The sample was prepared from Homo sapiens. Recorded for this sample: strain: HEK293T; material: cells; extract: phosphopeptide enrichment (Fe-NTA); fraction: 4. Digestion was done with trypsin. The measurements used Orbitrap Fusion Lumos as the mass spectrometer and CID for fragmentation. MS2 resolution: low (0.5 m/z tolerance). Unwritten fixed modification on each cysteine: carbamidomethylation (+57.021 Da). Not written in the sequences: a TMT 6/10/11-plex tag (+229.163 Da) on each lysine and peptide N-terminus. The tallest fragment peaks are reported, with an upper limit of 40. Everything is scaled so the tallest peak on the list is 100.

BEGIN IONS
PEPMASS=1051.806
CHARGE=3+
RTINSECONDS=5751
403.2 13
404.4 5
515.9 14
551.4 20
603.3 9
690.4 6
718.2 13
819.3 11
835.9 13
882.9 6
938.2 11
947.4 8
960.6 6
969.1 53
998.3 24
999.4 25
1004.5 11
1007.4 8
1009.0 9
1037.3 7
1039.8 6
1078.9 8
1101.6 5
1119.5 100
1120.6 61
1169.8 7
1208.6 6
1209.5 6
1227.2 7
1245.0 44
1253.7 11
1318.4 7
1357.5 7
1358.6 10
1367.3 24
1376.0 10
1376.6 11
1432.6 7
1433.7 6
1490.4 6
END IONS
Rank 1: SSAGSAEQTAPGDSTGYMEVS(+79.97)LDSLDLR
Confidence: 95%
Molecular formula: C124[13C]4H207N33[15N]O54PS
Protein: Histone-lysine N-methyltransferase EHMT1 (EHMT1, Q9H9B1)
Neutral mass: 3152.396 Da
Annotation: 403.2 y3, 603.3 y5, 690.4 b6, 718.2 y6, 819.3 b7, 947.4 b8, 969.1 y17 2+ or y18-H3PO4 2+, 998.3 y8, 999.4 y9-H3PO4, 1004.5 y19-H3PO4 2+, 1009.0 y18-H2O 2+, 1078.9 b20 2+, 1101.6 b10-H2O, 1119.5 b10, 1120.6 b10 isotope, 1169.8 b22-H3PO4 2+, 1227.2 b23-H3PO4 2+, 1357.5 y11, 1376.6 b25 2+